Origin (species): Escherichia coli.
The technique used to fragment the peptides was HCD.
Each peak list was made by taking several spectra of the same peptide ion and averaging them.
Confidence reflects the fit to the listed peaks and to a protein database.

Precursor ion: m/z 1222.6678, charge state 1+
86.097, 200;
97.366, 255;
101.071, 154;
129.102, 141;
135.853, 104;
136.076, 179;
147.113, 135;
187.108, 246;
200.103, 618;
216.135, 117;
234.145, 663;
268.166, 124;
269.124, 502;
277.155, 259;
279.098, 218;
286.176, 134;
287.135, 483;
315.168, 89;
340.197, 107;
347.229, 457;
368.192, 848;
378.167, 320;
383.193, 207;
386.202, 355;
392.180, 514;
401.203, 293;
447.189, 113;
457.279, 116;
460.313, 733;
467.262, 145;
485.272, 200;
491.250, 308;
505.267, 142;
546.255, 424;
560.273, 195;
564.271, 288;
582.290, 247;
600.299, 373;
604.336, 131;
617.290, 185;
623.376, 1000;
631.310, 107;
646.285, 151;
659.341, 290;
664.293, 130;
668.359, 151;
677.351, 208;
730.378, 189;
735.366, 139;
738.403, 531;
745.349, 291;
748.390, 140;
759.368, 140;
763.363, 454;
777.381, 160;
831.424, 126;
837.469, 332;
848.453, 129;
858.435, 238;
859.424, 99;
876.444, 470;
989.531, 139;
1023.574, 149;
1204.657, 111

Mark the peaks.
86.097 imm. L/I; 101.071 imm. Q; 129.102 y1-H2O; 136.076 imm. Y; 147.113 y1; 187.108 SV internal; 200.103 b2; 216.135 y2-H2O; 234.145 y2; 268.166 SVV-H2O internal; 277.155 YL internal; 279.098 DY internal; 286.176 SVV internal; 287.135 b3; 315.168 QSV internal; 347.229 y3; 378.167 VDY internal; 386.202 b4; 392.180 DYL internal; 401.203 SVVD internal; 457.279 a5; 460.313 y4; 467.262 b5-H2O; 485.272 b5; 491.250 VDYL internal; 505.267 DYLI internal; 582.290 b6-H2O; 600.299 b6; 623.376 y5; 735.366 a7; 738.403 y6; 745.349 b7-H2O; 763.363 b7; 837.469 y7; 848.453 a8; 858.435 b8-H2O; 859.424 b8-NH3; 876.444 b8; 989.531 b9; 1023.574 y9; 1204.657 p-H2O

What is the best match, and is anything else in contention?
* AQSVVDYLISK, probability 99%

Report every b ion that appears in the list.
b2, b3, b4, b5, b6, b7, b8 and b9.

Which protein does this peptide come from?
Outer membrane protein A (ompA, P0A910), residues 278 to 288.